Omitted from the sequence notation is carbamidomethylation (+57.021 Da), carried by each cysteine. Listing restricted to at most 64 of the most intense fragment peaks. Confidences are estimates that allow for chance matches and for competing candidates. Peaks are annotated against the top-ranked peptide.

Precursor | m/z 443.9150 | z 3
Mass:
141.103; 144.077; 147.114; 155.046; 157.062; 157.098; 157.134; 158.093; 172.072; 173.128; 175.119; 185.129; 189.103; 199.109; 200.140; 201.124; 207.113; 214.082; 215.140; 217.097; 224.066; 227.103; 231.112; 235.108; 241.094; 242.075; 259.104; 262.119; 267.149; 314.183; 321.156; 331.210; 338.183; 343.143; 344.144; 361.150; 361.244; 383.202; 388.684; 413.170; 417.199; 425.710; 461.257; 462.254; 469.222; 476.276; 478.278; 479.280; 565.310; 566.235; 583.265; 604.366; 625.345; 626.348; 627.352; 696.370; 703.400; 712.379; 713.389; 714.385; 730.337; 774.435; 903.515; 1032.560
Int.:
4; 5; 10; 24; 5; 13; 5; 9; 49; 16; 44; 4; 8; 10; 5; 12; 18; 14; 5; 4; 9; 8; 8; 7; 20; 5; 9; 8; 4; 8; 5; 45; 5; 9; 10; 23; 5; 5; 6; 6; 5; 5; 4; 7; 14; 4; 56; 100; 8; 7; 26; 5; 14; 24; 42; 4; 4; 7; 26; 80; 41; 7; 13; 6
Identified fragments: 147.114 y1, 361.244 y3, 476.276 y4, 604.366 y5, 903.515 y8, 1032.560 y9, 565.310 y10^2+, 201.124 b2, 173.128 a2
Candidates: {"ISPEADIKDLTK": "90%"}
Elemental formula: C58H100N14O21 | Calculated monoisotopic mass: 1328.7187 Da | Precursor error: +3.3 ppm | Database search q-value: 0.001 | Precursor neutral mass: 1328.723 Da | Order not fixed by the main ion series: I1-S2, A5-I7, L10-T11

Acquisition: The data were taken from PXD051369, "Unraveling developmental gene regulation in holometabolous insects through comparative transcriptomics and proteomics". Taxon: Bombyx mori. Sample conditions: material: whole animal; time: pupa, day 3 post-pupation; stage: pupa. Enzyme: trypsin. Instrument = Orbitrap Exploris 480; fragmentation = HCD.